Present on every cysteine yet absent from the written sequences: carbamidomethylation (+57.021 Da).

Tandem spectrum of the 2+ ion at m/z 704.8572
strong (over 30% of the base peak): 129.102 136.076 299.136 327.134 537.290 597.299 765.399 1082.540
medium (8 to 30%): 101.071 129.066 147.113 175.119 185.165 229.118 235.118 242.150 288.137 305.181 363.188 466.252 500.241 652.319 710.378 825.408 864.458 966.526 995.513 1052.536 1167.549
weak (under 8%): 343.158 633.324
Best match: not identified
Observed mass: 1407.700 Da

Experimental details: Enzymatic digestion was performed using trypsin. Recorded on Q Exactive.